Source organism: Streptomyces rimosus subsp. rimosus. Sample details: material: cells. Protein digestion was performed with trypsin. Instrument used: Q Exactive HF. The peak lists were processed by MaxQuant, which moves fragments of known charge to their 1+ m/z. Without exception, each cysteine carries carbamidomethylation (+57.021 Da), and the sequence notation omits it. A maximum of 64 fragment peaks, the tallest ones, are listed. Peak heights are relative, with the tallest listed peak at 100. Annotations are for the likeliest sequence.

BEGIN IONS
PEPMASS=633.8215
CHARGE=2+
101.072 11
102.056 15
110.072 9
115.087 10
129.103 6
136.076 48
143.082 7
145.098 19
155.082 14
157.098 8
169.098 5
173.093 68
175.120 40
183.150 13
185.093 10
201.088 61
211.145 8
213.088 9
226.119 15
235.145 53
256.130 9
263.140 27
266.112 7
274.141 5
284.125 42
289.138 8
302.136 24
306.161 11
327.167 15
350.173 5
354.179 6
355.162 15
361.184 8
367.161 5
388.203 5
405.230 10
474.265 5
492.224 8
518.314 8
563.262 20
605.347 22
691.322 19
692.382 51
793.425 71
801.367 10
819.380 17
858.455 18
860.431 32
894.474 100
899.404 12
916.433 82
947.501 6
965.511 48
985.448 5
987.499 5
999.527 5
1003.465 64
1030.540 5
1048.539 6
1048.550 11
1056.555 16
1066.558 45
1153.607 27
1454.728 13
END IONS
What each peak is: y1 175.12 | y2 306.16 | y3 405.23 | y4 518.31 | y5 605.35 | y6 692.38 | y7 793.43 | y8 894.47 | y9 965.51 | y10 1066.56 | b2 201.09 | b3 302.14 | y3-NH3 388.20 | y9-H2O 947.50 | y10-H2O 1048.55 | b3-H2O 284.13 | b4-H2O 355.16 | a2 173.09 | a3 274.14 | Imm-E 102.06
ID: AETATTSSLVMR
Certainty: confident
Modifications: none | Molecular formula: C51H91N15O20S | Calculated monoisotopic mass: 1265.6286 Da | Precursor error: -0.1 ppm | Bond coverage: 10 of 11 | Measured neutral mass: 1265.628 Da | Order not fixed by the main ion series: A1-E2